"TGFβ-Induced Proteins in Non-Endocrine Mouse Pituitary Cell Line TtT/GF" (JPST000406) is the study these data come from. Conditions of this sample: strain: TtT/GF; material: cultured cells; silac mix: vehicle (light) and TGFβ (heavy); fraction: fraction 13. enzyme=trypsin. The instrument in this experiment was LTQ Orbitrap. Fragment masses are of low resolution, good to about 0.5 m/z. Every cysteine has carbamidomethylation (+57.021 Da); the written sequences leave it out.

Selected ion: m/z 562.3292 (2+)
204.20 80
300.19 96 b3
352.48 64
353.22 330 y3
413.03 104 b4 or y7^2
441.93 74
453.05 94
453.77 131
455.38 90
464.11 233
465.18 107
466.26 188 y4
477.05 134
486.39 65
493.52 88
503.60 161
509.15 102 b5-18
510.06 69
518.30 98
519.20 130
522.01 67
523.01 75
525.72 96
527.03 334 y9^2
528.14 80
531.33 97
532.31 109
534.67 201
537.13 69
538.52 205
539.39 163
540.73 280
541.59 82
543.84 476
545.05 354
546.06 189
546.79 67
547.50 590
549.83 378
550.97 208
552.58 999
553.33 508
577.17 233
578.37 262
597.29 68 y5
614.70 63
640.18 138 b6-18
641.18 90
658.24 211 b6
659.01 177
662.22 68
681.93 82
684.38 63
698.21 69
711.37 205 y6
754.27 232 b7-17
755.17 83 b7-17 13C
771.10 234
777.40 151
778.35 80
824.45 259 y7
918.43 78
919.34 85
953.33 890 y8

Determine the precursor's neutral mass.
1122.644 Da [(m/z − 1.00728) × 2].

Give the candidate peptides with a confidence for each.
AVELNMISLK[Label:13C(6)] - near certain

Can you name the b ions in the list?
b3 and b6.

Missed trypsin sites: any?
No missed sites.

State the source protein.
Phosphoserine aminotransferase (Psat1, Q99K85), residues 324 to 333.

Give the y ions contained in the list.
y3, y4, y5, y6, y7, y8 and y9.